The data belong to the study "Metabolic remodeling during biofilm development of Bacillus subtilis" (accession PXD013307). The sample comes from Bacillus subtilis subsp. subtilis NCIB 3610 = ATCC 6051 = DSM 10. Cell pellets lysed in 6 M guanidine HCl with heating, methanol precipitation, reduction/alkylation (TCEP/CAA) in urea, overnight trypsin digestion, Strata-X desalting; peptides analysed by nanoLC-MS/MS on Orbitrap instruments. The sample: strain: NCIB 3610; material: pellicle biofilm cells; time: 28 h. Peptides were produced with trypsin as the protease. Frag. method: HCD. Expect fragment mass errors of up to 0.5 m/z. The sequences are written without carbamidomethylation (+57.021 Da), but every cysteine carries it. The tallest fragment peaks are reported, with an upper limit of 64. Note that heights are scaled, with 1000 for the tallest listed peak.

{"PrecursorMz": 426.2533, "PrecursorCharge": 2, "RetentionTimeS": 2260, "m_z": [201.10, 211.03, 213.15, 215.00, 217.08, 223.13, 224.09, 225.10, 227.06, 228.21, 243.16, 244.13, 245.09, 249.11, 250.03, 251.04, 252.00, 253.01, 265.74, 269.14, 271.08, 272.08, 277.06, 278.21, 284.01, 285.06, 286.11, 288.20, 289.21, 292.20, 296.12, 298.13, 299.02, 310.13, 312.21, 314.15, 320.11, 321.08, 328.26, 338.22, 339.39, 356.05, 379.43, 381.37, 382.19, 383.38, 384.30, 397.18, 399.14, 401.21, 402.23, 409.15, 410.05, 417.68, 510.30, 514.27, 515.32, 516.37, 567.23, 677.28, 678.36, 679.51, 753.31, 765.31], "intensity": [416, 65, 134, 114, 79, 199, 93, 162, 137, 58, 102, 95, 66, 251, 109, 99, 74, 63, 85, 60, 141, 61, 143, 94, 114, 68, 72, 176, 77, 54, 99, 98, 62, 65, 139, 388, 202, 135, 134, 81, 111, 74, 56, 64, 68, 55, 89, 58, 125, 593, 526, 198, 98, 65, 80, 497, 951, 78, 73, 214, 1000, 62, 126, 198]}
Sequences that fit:
1. SSYLLLR 0.99
Mods: none
Molecular formula: C39H66N10O11
Theoretical neutral mass: 850.4913 Da
Matched intensity: 18%
Source protein: Uncharacterized HTH-type transcriptional regulator YxaD (yxaD, P42103)
Organism: Bacillus subtilis
Precursor neutral mass: 850.492 Da
Peak annotations:
271.08: y2-NH3
288.20: y2
310.13: a3
320.11: b3-H2O
401.21: y3
514.27: y4
677.28: b6 or y5